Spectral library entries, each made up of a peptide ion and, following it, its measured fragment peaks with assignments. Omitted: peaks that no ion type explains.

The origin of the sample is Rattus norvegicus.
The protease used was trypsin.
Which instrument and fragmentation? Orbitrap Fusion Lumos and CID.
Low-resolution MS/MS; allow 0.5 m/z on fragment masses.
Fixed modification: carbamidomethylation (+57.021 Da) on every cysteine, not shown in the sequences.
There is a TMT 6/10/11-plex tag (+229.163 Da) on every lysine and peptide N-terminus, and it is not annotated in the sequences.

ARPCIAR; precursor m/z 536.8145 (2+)
- 175.13 (4) <y1>
- 457.43 (7) <b2>
- 528.21 (100) <prec-H2O(2+)>
- 616.28 (9) <y5>
- 870.45 (3) <a6>
- 881.43 (2) <b6-NH3>
- 898.48 (14) <b6>
- 899.33 (2) <b6 iso1>
Confidence: 85%

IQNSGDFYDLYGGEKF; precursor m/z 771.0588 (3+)
- 523.31 (27) <y2>
- 585.44 (14) <b3>
- 626.39 (15) <b9-H2O(2+)>
- 635.21 (56) <b9(2+)>
- 672.30 (13) <b4>
- 691.86 (100) <b10(2+)>
- 709.48 (44) <y4>
- 710.54 (25) <y4 iso1>
- 764.37 (15) <b11-H2O(2+)>
- 766.46 (22) <y5>
- 801.86 (65) <b12(2+)>
- 830.39 (26) <b13(2+)>
- 894.92 (35) <b14(2+)>
- 929.51 (22) <y6>
- 991.56 (18) <b7>
- 1024.67 (34) <y7-H2O>
- 1269.57 (29) <b9>
- 1382.84 (26) <b10>
Confidence: 99%

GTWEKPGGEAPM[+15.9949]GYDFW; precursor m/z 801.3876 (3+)
- 530.80 (71) <b5(2+)>
- 701.08 (45) <b9(2+)>
- 736.62 (100) <b10(2+)>
- 785.32 (18) <b11(2+)>
- 858.59 (20) <b12(2+)>
- 915.21 (13) <y14(2+)>
- 931.34 (30) <y7>
- 932.35 (18) <y7 iso1>
- 968.70 (68) <b14(2+)>
- 1002.39 (11) <y8>
- 1026.28 (72) <b15(2+)>
- 1099.52 (43) <b16(2+)>
- 1342.55 (15) <y12>
Confidence: 98%

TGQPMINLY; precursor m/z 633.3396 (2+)
- 295.10 (10) <y2>
- 409.17 (32) <y3>
- 505.28 (14) <y4-NH3>
- 516.24 (51) <b3>
- 522.20 (13) <y4>
- 624.38 (87) <prec-H2O(2+)>
- 733.37 (11) <y6-NH3>
- 744.34 (28) <b5>
- 750.34 (47) <y6>
- 751.37 (11) <y6 iso1>
- 857.46 (100) <b6>
- 858.59 (18) <b6 iso1>
- 971.60 (43) <b7>
Confidence: 99%